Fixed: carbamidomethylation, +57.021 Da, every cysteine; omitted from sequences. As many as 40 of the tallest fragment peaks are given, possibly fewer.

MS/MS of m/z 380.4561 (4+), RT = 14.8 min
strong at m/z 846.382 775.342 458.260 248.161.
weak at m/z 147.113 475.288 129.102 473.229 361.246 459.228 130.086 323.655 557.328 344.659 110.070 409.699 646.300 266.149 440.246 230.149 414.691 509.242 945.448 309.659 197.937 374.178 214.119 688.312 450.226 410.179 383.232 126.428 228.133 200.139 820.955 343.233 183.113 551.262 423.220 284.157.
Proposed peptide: GTHNVHEAVVNLTK
How sure: secure, 99%
Mods: none | Mass error: +0.2 ppm | Explained intensity: 84% | Taxon: Sordaria macrospora | Measured neutral mass: 1517.795 Da
Peak annotations:
* 846.382 = b8
* 775.342 = b7
* 458.260 = y4-NH3
* 248.161 = y2
* 147.113 = y1
* 475.288 = y4
* 129.102 = y1-H2O
* 473.229 = b9 2+
* 361.246 = y3
* 130.086 = y1-NH3
* 323.655 = b6 2+
* 557.328 = y5-NH3
* 110.070 = imm(H)
* 646.300 = b6
* 230.149 = y2-H2O
* 414.691 = b8-H2O 2+
* 509.242 = b5
* 945.448 = b9
* 214.119 = NV internal
* 410.179 = b4
* 228.133 = NL internal
* 200.139 = NL-CO internal
* 343.233 = y3-H2O

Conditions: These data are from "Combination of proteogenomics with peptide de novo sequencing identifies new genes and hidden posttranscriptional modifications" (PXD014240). This one is from Sordaria macrospora. Sample conditions: strain: R19027 (wild type); genotype: wild type; genome: PRJNA391581; material: mycelium; time: 7 days; medium: BMM liquid medium; method: trypsin digestion, pH 8. Digestion of the proteins employed trypsin.